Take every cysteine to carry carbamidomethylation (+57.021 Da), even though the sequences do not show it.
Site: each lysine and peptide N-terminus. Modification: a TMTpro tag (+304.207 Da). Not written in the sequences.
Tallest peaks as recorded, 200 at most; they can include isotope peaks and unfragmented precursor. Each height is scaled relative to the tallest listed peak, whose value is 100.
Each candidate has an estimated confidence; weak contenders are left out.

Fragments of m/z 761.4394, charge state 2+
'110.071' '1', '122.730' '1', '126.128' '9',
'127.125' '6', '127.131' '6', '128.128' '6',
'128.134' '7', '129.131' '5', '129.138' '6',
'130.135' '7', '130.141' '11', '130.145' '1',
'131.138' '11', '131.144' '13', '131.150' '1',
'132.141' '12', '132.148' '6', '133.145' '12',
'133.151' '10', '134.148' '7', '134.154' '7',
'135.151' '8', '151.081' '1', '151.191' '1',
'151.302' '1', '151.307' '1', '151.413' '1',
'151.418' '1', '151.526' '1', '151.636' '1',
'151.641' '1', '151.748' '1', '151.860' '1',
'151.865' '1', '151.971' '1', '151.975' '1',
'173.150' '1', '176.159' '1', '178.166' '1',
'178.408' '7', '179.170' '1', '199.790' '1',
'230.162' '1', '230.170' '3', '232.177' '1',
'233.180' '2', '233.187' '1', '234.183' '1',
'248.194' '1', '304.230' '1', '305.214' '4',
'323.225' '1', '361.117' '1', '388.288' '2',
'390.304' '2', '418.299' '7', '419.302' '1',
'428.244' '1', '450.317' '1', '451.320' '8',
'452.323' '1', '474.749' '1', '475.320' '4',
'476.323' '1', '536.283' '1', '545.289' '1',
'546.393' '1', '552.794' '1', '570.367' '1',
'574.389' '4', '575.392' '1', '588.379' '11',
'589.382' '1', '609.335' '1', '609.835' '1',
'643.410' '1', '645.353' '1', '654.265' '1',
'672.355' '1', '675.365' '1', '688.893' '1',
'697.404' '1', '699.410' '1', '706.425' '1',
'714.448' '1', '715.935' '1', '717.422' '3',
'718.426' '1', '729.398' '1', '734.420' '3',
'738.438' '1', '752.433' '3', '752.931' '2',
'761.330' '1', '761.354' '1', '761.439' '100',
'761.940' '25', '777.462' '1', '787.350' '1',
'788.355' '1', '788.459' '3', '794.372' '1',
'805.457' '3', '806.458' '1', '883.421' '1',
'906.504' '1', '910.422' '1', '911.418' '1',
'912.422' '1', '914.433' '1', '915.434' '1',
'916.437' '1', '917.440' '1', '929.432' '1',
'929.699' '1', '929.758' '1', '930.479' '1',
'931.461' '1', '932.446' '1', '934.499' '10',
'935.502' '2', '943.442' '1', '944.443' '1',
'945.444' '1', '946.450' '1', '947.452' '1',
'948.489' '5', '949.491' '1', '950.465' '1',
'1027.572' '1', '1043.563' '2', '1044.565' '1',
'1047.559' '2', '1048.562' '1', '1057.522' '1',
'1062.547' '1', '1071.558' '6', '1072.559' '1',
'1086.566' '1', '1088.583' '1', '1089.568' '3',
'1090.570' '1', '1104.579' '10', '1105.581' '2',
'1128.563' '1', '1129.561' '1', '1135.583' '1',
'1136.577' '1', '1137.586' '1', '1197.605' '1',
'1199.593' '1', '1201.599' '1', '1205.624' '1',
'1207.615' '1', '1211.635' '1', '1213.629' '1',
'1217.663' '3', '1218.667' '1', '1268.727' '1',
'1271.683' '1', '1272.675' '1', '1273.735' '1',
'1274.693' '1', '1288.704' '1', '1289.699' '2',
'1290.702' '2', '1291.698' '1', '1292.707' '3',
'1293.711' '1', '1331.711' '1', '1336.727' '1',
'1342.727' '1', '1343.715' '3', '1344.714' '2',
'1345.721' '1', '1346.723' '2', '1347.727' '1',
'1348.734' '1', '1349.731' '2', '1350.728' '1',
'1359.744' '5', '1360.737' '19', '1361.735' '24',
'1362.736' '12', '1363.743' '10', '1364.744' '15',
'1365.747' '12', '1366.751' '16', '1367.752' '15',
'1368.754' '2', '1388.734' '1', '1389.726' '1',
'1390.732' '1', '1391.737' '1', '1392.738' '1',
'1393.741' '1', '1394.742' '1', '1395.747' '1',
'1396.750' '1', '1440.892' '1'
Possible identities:
#1 LGVCAEHK: high, 99%
Formula: C54[13C]14H114N14[15N]4O18S
Calculated monoisotopic mass: 1520.8630 Da
Intensity explained: 64%
Cleavages seen: 7 of 7
From protein: Integrin beta-1 (ITGB1, P05556)
Position in protein: 637-644
Species: Homo sapiens
Observed mass: 1520.864 Da
Peptide ends: one end was not made by the enzyme
Fragment assignments: 451.320 y1+, 588.379 y2+, 717.422 y3+, 788.459 y4+, 948.489 y5+, 474.749 y5++, 1047.559 y6+, 1104.579 y7+, 552.794 y7++, 418.299 b1+, 475.320 b2+, 574.389 b3+, 734.420 b4+, 805.457 b5+, 934.499 b6+, 1071.558 b7+, 536.283 b7++, 570.367 y2-H2O+, 699.410 y3-H2O+, 930.479 y5-H2O+, 931.461 y5-NH3+, 1086.566 y7-H2O+, 390.304 a1+, 546.393 a3+, 706.425 a4+, 777.462 a5+, 906.504 a6+, 1043.563 a7+, 752.433 precursor-H2O++, 761.439 precursor++, 361.117 internal CAE, 110.071 imm(H), 305.214 tag ion, 126.128 tag reporter, 127.125 tag reporter, 127.131 tag reporter, 128.128 tag reporter, 128.134 tag reporter, 129.131 tag reporter, 129.138 tag reporter, 130.135 tag reporter, 130.141 tag reporter, 130.145 tag reporter, 131.138 tag reporter, 131.144 tag reporter, 131.150 tag reporter, 132.141 tag reporter, 132.148 tag reporter, 133.145 tag reporter, 133.151 tag reporter, 134.148 tag reporter, 134.154 tag reporter, 135.151 tag reporter, 419.302 b1+ 13C, 452.323 y1+ 13C, 476.323 b2+ 13C, 575.392 b3+ 13C, 589.382 y2+ 13C, 718.426 y3+ 13C, 752.931 precursor-H2O++ 13C, 761.940 precursor++ 13C, 806.458 b5+ 13C, 935.502 b6+ 13C, 949.491 y5+ 13C, 1044.565 a7+ 13C, 1048.562 y6+ 13C, 1072.559 b7+ 13C, 1105.581 y7+ 13C

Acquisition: The sample material stems from Homo sapiens. The proteins were cleaved with trypsin. Fragmentation was carried out by HCD, with Orbitrap Fusion Lumos as the instrument.